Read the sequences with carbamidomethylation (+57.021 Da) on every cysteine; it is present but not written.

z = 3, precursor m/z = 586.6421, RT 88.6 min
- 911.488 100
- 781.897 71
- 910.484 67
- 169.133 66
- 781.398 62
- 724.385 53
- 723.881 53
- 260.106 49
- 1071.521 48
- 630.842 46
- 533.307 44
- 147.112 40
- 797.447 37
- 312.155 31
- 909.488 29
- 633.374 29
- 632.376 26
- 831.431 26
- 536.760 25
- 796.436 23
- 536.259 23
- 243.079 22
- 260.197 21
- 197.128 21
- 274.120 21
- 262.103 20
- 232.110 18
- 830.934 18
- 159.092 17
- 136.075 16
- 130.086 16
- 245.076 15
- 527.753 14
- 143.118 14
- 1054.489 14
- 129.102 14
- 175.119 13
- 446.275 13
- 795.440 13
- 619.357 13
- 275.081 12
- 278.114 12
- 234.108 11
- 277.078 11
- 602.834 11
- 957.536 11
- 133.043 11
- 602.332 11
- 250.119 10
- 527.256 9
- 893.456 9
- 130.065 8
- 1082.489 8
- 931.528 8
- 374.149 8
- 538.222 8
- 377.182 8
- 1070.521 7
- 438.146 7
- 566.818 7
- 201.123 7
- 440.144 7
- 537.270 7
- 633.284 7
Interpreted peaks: 159.092: immonium W; 169.133: a2; 175.119: y1; 197.128: b2; 312.155: b3; 566.818: y10^2; 602.332: y11^2; 602.834: y11^2 iso1; 630.842: y12^2; 723.881: y13^2; 724.385: y13^2 iso1; 781.398: y14^2; 781.897: y14^2 iso1; 830.934: y15^2; 831.431: y15^2 iso1
Proposed sequence: PVDWGAASPAIQSFRR (prob. 0.90)
Elemental formula: C79H120N24O22
Theoretical neutral mass: 1756.9009 Da
Share of listed intensity explained: 34%
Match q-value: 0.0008
Organism: Mus musculus
Observed mass: 1756.904 Da

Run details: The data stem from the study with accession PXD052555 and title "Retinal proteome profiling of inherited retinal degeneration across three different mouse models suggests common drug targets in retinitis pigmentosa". Biological source: Mus musculus. Recorded for this sample: material: retina; genotype: Pde6b rd10 homozygous; health: retinitis pigmentosa model; time: postnatal day 38; setting: dark rearing to postnatal day 28, then cyclic light rearing for 9 days; sex: female. Protein digestion was performed with trypsin. Fragmentation was carried out by HCD, with Q Exactive as the instrument.